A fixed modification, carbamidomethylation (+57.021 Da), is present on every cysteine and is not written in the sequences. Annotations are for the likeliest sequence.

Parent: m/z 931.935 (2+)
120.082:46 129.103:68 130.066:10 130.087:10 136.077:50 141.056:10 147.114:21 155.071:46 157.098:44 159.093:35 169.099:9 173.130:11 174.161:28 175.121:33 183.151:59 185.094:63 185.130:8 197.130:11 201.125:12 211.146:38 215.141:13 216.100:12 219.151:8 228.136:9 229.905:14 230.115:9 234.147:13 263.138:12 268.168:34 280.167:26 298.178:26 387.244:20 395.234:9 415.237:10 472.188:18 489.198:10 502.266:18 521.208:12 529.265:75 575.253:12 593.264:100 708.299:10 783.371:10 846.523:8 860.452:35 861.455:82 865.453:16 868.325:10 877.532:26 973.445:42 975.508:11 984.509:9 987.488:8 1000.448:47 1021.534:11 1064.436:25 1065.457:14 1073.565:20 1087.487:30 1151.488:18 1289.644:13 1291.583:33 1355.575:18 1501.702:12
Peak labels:
* 120.082 = immonium F
* 129.103 = y1-H2O
* 130.087 = y1-NH3
* 147.114 = y1
* 157.098 = a2
* 185.094 = b2
* 234.147 = y2
* 268.168 = int. PLG
* 280.167 = b3-H2O
* 298.178 = b3
* 395.234 = b4
* 415.237 = int. PLGF
* 472.188 = int. PVCD
* 529.265 = y5-CH4SO
* 575.253 = y5-H2O
* 593.264 = y5
* 708.299 = y6
* 868.325 = y7
* 1000.448 = y9-CH4SO
* 1064.436 = y9
* 1087.487 = y10-CH4SO
* 1151.488 = y10
* 1355.575 = y12
Putative peptide: SPLPLGFSPVCDPM(ox)DSK (0.99)
Formula: C81H127N19O27S2; Intensity explained: 46%; Backbone bonds with an ion: 11 of 16; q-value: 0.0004; Protein: Multivesicular body subunit 12A (MVB12A, Q96EY5); Protein positions: 80-96

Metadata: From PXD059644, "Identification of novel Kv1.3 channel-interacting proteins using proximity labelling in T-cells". Organism(s): Homo sapiens. The peptides come from proteins digested with trypsin. Acquisition instrument: Q Exactive. Multiply charged fragments may be listed at their singly charged m/z, since the data were charge-deconvoluted.